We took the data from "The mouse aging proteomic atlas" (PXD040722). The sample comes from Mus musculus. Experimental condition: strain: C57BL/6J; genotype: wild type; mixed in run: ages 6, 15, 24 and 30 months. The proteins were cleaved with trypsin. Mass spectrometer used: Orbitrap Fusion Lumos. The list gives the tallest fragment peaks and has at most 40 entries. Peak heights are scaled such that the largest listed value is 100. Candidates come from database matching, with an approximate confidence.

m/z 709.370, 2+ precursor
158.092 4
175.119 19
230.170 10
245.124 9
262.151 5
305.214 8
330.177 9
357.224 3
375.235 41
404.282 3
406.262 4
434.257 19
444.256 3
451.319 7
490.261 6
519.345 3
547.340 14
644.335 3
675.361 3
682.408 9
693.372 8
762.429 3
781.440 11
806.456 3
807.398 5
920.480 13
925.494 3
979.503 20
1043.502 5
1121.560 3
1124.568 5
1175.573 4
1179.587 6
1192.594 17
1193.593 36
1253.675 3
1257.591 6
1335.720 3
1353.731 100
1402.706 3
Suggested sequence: [TMTpro]-ELYAM[Oxidation]DISR
Match confidence: 99%
Other contenders: n/a
Elemental formula: C55[13C]7H101N13[15N]2O20S; Theoretical neutral mass: 1416.7244 Da; Cleavages seen: 7 of 8; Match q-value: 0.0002; Protein: Cordon-bleu protein-like 1 (Cobll1, Q3UMF0); Taxon: Mus musculus; Measured neutral mass: 1416.725 Da; Order taken from the database: Y3-A4
Interpreted peaks: y1 at 175.119 | y2 at 262.151 | y3 at 375.235 | y4 at 490.261 | b1 at 434.257 | b2 at 547.340 | b4 at 781.440 | b6 at 1043.502 | y1-NH3 at 158.092 | y2-NH3 at 245.124 | y3-H2O at 357.224 | y6-CH4SO at 644.335 | y7-CH4SO at 807.398 | y8-CH4SO at 920.480 | b6-CH4SO at 979.503 | a1 at 406.262 | a2 at 519.345 | a3 at 682.408 | cleaved tag at 305.214